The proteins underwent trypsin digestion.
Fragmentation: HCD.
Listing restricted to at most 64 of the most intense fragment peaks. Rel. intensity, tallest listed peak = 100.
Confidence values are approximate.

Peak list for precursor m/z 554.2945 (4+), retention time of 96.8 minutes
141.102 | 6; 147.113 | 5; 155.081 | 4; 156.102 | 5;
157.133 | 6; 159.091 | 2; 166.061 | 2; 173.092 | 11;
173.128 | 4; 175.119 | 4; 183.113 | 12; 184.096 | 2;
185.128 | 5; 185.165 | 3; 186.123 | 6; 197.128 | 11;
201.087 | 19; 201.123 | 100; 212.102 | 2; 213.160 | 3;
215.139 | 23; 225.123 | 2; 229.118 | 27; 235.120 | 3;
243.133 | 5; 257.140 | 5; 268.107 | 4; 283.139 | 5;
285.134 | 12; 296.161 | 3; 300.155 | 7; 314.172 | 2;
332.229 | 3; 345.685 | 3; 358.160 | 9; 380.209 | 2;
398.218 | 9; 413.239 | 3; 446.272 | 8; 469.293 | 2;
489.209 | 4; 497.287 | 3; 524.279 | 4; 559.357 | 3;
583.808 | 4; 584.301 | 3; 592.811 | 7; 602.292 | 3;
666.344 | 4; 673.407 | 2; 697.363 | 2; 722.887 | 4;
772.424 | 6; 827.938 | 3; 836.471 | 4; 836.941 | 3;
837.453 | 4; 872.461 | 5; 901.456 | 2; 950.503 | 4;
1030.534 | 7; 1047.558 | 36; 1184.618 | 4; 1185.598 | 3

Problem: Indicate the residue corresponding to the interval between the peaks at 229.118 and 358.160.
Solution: The interval measures 129.042 and matches glutamate (E), residue mass 129.043.

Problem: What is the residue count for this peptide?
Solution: Its length is 19 residues.

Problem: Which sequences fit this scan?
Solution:
1. DLEIAEVLFHPNYNINGKK (prob. 0.99)

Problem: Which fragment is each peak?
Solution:
a2 201.12
y9 1047.56
b2 229.12
internal-LE-CO 215.14
internal-AE 201.09
internal-FH 285.13
internal-AE-CO 173.09
b3 358.16
internal-LFH 398.22
y4 446.27
internal-AEV 300.16
b9 1030.53
y10^2 592.81
y13^2 772.42
internal-IA-CO 157.13
internal-GK 186.12
y1 147.11
internal-FH-CO 257.14
internal-IA 185.13
internal-LE 243.13
y15^2 872.46
y7 836.47
y8 950.50
y9^2 524.28
y12^2 722.89
y10 1184.62
internal-PNYN 489.21
y11^2 666.34
internal-EIA-H2O 296.16
internal-HP 235.12
internal-PNYNI 602.29
internal-VL 213.16
internal-VLFH 497.29
internal-VL-CO 185.17
y5 559.36
y3 332.23
y14^2 836.94
y14-H2O^2 827.94
internal-IAEV 413.24
b10^2 584.30
internal-EIA 314.17
internal-PN 212.10
internal-LE-H2O 225.12
y6 673.41

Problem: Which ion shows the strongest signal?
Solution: Peak at m/z 201.123, assigned a2: the first 2 residues (DL), charge 1+, minus CO.